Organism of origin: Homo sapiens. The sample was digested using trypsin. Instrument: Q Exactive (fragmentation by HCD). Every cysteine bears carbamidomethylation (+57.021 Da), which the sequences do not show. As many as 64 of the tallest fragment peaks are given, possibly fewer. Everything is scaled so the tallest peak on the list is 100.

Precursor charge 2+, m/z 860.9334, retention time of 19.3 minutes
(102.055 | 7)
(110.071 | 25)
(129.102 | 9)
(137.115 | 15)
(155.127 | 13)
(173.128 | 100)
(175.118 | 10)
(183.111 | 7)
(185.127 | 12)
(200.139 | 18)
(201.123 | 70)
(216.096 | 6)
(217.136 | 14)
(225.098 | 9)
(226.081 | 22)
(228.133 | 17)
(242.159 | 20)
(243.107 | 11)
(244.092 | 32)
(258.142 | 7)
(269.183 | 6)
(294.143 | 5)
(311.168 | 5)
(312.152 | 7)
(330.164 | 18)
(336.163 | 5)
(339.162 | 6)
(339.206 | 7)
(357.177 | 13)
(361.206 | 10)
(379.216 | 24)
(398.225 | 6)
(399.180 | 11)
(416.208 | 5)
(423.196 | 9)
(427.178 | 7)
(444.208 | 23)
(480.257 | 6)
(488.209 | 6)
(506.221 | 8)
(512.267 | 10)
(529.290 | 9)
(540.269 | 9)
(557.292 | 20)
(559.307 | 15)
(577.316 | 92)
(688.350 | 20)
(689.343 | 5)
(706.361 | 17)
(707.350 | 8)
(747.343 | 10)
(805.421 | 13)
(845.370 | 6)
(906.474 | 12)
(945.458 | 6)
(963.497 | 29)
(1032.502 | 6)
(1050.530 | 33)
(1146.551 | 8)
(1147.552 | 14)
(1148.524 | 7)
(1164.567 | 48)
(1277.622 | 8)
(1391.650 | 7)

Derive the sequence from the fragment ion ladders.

The precursor m/z of 860.9334 at charge 2+ translates to a neutral mass of 1719.852 Da.

Beginning at water plus a proton (19.018), read the y ions from the C-terminus:
y1 155.127: +136.109 = K(+8.01)
y2 242.159: +87.032 = S
y3 379.216: +137.057 = H
y4 480.257: +101.041 = T
y5 577.316: +97.059 = P
y6 706.361: +129.045 = E
y7 805.421: +99.060 = V
y8 906.474: +101.053 = T
y9 963.497: +57.023 = G
y10 1050.530: +87.033 = S
y11 1164.567: +114.037 = N
MH+ - last y ion: 556.29 = an unassigned stretch

b series, N-terminal end first, starting from the mass of a proton (1.007):
b2 201.123: +200.116 = a gap that fits L/I + S, or T + V (order open)
b3 330.164: +129.041 = E
b4 444.208: +114.044 = N
b5 557.292: +113.084 = L/I

So far the sequence reads <200.116>ENLNSGTVEPTHSK(+8.01), with masses in place of the unread parts. Mass does not tell L from I, so L stands for either.

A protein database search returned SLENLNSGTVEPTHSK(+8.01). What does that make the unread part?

The gap of 200.116 is SL, calculated 200.116.
Whole peptide: calculated 1719.852 Da, measured 1719.852.

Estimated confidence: 99%
Labelled peaks: 155.127 y1, 242.159 y2, 379.216 y3, 480.257 y4, 577.316 y5, 706.361 y6, 805.421 y7, 906.474 y8, 963.497 y9, 1050.530 y10, 1164.567 y11, 201.123 b2, 330.164 b3, 444.208 b4, 557.292 b5, 137.115 y1-18, 361.206 y3-18, 559.307 y5-18, 688.350 y6-18, 1146.551 y11-18, 1147.552 y11-17, 183.111 b2-18, 312.152 b3-18, 427.178 b4-17, 540.269 b5-17, 173.128 a2, 200.139 internal NL-28, 216.096 internal EN-28, 225.098 internal HS, 226.081 internal EN-18, 228.133 internal NL, 244.092 internal EN, 258.142 internal GTV, 336.163 internal PTH, 357.177 internal LEN, 423.196 internal PTHS, 102.055 imm(E), 110.071 imm(H)